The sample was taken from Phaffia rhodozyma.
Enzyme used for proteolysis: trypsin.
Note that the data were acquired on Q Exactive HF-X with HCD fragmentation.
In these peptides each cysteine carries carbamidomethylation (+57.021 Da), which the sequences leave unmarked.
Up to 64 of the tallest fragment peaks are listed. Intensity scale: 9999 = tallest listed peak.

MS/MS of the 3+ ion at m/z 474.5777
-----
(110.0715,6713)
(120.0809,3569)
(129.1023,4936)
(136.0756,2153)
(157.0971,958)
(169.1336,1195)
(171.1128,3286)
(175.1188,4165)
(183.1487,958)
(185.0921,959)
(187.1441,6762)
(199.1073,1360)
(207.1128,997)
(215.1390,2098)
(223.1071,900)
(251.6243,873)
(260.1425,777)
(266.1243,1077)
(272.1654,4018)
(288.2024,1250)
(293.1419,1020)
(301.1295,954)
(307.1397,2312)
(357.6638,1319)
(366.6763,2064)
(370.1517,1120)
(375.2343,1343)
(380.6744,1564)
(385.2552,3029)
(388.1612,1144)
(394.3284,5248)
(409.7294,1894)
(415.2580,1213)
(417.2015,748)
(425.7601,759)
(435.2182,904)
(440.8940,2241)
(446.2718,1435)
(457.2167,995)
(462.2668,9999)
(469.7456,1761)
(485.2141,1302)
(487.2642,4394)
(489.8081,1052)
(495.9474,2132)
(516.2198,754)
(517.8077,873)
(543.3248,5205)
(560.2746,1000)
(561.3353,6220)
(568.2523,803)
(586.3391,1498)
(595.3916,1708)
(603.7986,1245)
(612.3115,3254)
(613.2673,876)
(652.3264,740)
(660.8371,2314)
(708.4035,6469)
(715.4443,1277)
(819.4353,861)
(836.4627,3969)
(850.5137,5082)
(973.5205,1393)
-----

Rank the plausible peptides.
TPSYHQFVSSLR, 99%

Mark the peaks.
110.0715	Imm-H
120.0809	Imm-F
136.0756	Imm-Y
157.0971	internal PS-CO
171.1128	a2
175.1188	y1
185.0921	internal PS
199.1073	b2
266.1243	internal HQ
272.1654	y5-H2O++
288.2024	y2
301.1295	internal YH
357.6638	b6++
370.1517	internal SYH-H2O
375.2343	y3
388.1612	internal SYH
409.7294	y7-H2O++
440.8940	y11+++
462.2668	y4
485.2141	internal PSYH
487.2642	y8++
516.2198	internal SYHQ
543.3248	y5-H2O
561.3353	y5
568.2523	b5-H2O
603.7986	y10-NH3++
612.3115	y10++
652.3264	y11-NH3++
660.8371	y11++
708.4035	y6
819.4353	y7-NH3
836.4627	y7
973.5205	y8